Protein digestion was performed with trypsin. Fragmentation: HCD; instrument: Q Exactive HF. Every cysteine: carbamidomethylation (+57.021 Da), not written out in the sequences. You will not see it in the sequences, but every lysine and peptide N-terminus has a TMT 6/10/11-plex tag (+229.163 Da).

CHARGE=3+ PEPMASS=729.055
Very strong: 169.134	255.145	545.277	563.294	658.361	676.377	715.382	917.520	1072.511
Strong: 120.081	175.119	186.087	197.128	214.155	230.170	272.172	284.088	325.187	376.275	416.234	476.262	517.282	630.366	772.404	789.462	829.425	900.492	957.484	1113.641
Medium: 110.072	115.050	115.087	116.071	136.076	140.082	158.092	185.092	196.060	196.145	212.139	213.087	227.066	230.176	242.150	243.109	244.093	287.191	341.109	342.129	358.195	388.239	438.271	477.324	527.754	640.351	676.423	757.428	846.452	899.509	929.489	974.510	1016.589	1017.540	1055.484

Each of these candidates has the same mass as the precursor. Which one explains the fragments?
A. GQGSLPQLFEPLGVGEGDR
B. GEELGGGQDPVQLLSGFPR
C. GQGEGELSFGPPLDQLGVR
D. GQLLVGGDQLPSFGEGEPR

The answer is B, GEELGGGQDPVQLLSGFPR.

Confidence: confident
Ions assigned:
115.050 internal GG
120.081 immonium F
158.092 y1-NH3
169.134 internal PV-CO
175.119 y1
185.092 internal DP-CO
186.087 internal GQ
197.128 internal PV
213.087 internal DP
214.155 internal QL-CO
230.170 whole tag
242.150 internal QL
243.109 internal GGQ
244.093 internal QD
255.145 y2-NH3
272.172 y2
287.191 b1
325.187 internal PVQ
388.239 a2
416.234 b2
438.271 internal PVQL
476.262 y4
517.282 a3
545.277 b3
563.294 y5
630.366 a4
640.351 b4-H2O
658.361 b4
676.377 y6
715.382 b5
772.404 b6
789.462 y7
829.425 b7
899.509 y8-H2O
900.492 y8-NH3
917.520 y8
929.489 a8
957.484 b8
1016.589 y9
1055.484 b9-NH3
1072.511 b9
1113.641 y10